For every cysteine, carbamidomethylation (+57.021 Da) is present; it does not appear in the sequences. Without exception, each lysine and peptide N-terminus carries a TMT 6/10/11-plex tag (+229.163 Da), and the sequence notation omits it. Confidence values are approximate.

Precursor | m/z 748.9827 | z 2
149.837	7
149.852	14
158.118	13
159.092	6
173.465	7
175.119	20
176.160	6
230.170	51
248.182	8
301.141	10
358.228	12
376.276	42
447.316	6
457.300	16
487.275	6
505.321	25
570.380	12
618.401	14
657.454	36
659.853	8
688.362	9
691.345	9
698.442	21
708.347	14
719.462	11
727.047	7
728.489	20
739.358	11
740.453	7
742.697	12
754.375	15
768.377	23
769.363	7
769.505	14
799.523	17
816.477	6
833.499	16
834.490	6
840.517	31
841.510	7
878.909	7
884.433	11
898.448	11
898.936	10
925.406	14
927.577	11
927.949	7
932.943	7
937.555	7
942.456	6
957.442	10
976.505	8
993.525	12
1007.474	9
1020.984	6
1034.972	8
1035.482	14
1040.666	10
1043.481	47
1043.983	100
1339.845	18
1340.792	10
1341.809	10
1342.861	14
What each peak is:
ion	m/z
y1 +K	376.276
y2 +A	447.316
y4 +PL	657.454
y5 +A	728.489
y6 +A	799.523
y7 +Q	927.577
y8 +L	1040.666
b2 +GA	358.228
b3 +V	457.300
b4 +L	570.380
b5 +Q	698.442
b7 +AA	840.517
b8 +P	937.555
cleaved tag	230.170
Proposed sequence: GAVLQAAPLAK (99%)
Modifications: only the fixed ones
Chemical formula: C63[13C]8H123N15[15N]2O17
Monoisotopic mass: 1495.9492 Da
Mass error: +1.1 ppm
Matched intensity: 31%
Cleavages seen: 9 of 10
Protein match: ADP-ribosylhydrolase ARH3 (CHLRE_06g278157v5, A0A2K3DNZ9)
Protein positions: 299-309
Taxon: Chlamydomonas reinhardtii
Observed mass: 1495.951 Da

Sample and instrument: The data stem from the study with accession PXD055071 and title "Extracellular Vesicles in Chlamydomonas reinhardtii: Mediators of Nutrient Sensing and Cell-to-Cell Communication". This one is from Chlamydomonas reinhardtii. Sample details: material: extracellular vesicles from culture medium. Proteins were subjected to digestion with trypsin. Measured on Orbitrap Fusion (HCD).